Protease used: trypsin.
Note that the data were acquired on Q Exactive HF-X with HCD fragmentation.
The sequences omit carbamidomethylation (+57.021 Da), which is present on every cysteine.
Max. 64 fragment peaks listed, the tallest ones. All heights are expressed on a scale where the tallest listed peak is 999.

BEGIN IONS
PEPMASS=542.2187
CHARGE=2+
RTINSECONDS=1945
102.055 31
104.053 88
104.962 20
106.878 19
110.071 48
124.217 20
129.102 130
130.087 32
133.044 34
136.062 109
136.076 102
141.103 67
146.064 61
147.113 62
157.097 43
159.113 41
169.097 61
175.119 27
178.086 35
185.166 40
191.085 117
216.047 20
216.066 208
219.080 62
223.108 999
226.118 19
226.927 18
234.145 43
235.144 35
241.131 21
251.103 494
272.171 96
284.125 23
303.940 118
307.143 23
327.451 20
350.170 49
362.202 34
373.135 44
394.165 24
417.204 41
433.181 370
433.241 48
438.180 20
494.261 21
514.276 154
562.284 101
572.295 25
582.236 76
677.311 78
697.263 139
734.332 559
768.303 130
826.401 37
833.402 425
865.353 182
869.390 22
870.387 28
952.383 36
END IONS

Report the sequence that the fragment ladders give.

The uncharged mass of the precursor at m/z 542.2187 (2+) is 1082.423 Da.

y ions in order from the C-terminus, measured from water plus a proton (19.018):
y1 147.113: +128.095 = K
y2 307.143: +160.030 = C(+57.02)
y3 438.180: +131.037 = M
y5 582.236: +144.056 = a gap consistent with G + S
y6 697.263: +115.027 = D
y7 768.303: +71.040 = A
y8 865.353: +97.050 = P
y9 952.383: +87.030 = S
From the end of the y ladder to the whole peptide (MH+): 131.05 = M

What the steps support is MSPAD[144.056]MCK; they leave the rest open.

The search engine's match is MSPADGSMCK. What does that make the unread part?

The gap of 144.056 is GS, calculated 144.053.
Its calculated mass is 1082.419 Da, and the precursor gives 1082.423.

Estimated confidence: confident, 99%
Peak annotations: 147.113 (y1) | 307.143 (y2) | 438.180 (y3) | 582.236 (y5) | 697.263 (y6) | 768.303 (y7) | 865.353 (y8) | 433.181 (y8++) | 952.383 (y9) | 219.080 (b2) | 129.102 (y1-H2O) | 130.087 (y1-NH3) | 191.085 (a2) | 284.125 (internal PAD) | 104.053 (imm M) | 133.044 (imm C(cam))